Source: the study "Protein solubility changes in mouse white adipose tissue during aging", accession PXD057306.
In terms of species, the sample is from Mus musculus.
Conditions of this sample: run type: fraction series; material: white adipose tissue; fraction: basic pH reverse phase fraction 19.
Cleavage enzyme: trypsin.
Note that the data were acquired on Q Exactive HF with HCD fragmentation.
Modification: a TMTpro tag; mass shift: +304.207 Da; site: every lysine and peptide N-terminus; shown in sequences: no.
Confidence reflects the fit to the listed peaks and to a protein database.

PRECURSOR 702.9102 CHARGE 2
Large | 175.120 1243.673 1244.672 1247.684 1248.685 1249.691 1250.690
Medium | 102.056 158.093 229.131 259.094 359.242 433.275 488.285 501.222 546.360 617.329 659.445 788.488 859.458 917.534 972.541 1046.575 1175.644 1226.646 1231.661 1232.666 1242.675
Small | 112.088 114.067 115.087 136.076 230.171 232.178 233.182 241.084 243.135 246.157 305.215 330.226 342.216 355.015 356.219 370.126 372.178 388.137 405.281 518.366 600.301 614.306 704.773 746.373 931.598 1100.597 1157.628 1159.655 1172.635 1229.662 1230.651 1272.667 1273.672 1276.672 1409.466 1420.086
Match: QLLEEELAR 99%
Formula: C55[13C]7H106N14[15N]2O20
Mass error: +8.1 ppm
Bonds covered: 8 of 8
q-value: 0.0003
From protein: Plectin (Plec, Q9QXS1)
Taxon: Mus musculus
Order not fixed by the main ion series: none
Fragment ions: 175.12 [y1] | 488.29 [y4] | 617.33 [y5] | 359.24 [y3] | 433.28 [b1] | 546.36 [b2] | 972.54 [y8] | 1046.58 [b6] | 659.45 [b3] | 788.49 [b4] | 917.53 [b5] | 859.46 [y7] | 229.13 [y2-NH3] | 102.06 [E immonium] | 158.09 [y1-NH3] | 501.22 [int. LEEE] | 112.09 [R-NH3 immonium] | 246.16 [y2] | 746.37 [y6] | 405.28 [a1] | 342.22 [y3-NH3] | 388.14 [int. EEE] | 305.22 [whole tag] | 1159.66 [b7] | 370.13 [int. EEE-H2O] | 518.37 [a2] | 356.22 [int. LLE] | 600.30 [y5-NH3] | 372.18 [int. LEE]